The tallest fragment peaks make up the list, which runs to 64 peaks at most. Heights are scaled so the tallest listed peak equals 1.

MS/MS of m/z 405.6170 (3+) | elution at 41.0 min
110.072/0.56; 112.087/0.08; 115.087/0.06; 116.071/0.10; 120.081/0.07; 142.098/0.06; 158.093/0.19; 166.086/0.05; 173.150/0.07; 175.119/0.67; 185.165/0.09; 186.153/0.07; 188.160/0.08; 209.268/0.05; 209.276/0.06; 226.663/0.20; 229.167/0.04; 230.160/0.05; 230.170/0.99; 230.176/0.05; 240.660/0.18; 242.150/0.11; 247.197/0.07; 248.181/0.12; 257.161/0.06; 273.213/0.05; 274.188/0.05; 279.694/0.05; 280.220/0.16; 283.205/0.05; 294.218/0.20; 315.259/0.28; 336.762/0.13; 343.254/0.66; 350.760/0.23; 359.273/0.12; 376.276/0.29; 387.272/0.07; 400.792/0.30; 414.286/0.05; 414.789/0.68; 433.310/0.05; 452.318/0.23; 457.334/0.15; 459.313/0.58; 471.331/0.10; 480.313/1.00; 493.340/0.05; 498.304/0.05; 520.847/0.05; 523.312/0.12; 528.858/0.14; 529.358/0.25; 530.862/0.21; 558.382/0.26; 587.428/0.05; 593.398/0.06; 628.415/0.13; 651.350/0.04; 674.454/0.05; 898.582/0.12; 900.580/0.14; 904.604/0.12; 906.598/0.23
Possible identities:
1. [TMT6plex]-K[TMT6plex]ILGAVR (prob. 0.85)
Formula: C50[13C]8H105N13[15N]2O12; Calculated mass: 1213.8276 Da; Matched intensity: 24%; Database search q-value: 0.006; Protein match: pre-mRNA splicing regulator USH1G (USH1G, Q495M9); Taxon: Homo sapiens; Observed mass: 1213.829 Da
Fragment ions: {"175.12": "y1", "274.19": "y2", "628.42": "y6", "587.43": "b1", "294.22": "b1++", "350.76": "b2++", "471.33": "b5++", "158.09": "y1-NH3", "257.16": "y2-NH3", "498.30": "y5-NH3", "112.09": "immonium R-NH3", "230.17": "tag ion"}

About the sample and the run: Origin (species): Homo sapiens. The sample: run type: fraction series; material: cells; fraction: 8. enzyme=trypsin. Note that the data were acquired on Q Exactive HF with HCD fragmentation.